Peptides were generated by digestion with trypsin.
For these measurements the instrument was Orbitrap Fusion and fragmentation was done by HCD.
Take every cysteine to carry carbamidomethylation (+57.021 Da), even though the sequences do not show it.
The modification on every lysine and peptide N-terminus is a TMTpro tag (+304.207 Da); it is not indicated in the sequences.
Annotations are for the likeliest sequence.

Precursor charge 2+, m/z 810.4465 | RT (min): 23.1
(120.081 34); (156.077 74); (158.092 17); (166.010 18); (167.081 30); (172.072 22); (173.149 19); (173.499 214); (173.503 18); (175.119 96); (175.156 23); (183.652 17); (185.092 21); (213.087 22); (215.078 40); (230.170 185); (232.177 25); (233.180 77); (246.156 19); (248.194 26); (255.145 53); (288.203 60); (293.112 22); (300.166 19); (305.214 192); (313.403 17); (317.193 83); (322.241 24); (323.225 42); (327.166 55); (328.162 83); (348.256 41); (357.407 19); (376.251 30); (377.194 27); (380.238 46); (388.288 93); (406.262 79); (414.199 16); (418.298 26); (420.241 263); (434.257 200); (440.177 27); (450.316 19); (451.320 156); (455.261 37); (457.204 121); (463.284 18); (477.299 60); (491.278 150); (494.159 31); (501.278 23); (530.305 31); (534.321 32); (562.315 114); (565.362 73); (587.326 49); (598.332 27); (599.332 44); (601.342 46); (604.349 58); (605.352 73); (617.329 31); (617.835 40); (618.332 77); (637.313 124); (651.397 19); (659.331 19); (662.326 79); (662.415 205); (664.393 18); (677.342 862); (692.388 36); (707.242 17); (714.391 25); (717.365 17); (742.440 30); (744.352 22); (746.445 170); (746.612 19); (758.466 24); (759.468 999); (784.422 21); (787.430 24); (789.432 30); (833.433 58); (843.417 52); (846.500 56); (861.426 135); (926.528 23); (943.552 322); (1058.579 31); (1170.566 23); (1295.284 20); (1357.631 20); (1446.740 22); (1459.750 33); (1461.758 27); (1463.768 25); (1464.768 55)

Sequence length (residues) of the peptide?
Residue count: 10.

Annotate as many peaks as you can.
{"y1 +K": 451.320, "y2 +N": 565.362, "y3 +P": 662.415, "y4 +P": 759.468, "y5 +S": 846.500, "y6 +P": 943.552, "y7 +D": 1058.579, "b1 +D": 420.241, "b2 +A": 491.278, "b3 +A": 562.315, "b4 +D": 677.342, "b6 +PS": 861.426, "y4-NH3": 742.440, "y6-NH3": 926.528, "b4-H2O": 659.331, "b6-H2O": 843.417, "a2": 463.284, "a3": 534.321, "a6": 833.433, "int(PS-H2O)": 167.081, "int(PS)": 185.092, "int(DP)": 213.087, "cleaved tag": 305.214}

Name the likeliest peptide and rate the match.
DAADPSPPNK
Conf.: 99%
Also possible: n/a

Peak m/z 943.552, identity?
The annotation at m/z 943.552 is y6, which stands for the last 6 residues (PSPPNK), charge 1+.

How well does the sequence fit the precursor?
The calculated m/z comes out at 810.4479, for an error of -1.7 ppm.

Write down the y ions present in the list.
y1, y2, y3, y4, y5, y6 and y7.

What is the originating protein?
WW domain-containing adaptor with coiled-coil (Wac, A0ABZ3NNR9), residues 48 to 57.